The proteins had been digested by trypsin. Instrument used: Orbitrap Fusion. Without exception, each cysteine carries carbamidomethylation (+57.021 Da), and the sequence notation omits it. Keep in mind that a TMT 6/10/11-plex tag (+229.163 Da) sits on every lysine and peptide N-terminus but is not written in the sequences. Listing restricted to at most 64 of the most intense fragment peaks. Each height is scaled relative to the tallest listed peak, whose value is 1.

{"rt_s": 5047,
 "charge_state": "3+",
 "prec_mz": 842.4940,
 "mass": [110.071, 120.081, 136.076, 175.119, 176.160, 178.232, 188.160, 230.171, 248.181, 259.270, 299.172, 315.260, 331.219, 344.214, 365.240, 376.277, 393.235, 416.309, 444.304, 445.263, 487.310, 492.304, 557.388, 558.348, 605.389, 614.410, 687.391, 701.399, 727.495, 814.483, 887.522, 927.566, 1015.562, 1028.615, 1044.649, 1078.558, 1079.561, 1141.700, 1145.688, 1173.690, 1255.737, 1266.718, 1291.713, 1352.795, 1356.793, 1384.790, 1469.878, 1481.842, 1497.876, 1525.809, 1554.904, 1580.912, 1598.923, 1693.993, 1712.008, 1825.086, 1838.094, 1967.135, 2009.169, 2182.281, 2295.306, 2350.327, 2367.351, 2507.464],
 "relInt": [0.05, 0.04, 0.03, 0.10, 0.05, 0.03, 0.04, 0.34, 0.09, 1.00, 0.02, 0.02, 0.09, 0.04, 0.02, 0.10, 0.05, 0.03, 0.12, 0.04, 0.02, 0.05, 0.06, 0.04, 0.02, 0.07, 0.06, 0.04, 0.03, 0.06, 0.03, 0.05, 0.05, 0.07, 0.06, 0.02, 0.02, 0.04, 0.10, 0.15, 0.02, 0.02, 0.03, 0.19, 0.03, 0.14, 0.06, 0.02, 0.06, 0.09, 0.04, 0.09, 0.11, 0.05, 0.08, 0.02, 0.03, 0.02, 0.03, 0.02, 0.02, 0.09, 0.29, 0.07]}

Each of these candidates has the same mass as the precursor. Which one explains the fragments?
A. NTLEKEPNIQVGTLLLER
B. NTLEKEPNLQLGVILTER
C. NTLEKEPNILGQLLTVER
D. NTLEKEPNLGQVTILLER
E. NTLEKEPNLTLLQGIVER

NTLEKEPNLTLLQGIVER, option E.

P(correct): 99%
Annotated peaks:
y1: 175.119
tag ion: 230.171
internal-LQG: 299.172
b1: 344.214
b2: 445.263
b3: 558.348
b4: 687.391
y6: 701.399
y7: 814.483
y8: 927.566
y9: 1028.615
b5: 1044.649
y10: 1141.700
b6: 1173.690
y11: 1255.737
y12: 1352.795
a8: 1356.793
b8: 1384.790
a9: 1469.878
y13: 1481.842
b9: 1497.876
b10-H2O: 1580.912
b10: 1598.923
b11-H2O: 1693.993
b11: 1712.008
b12: 1825.086
y17: 2182.281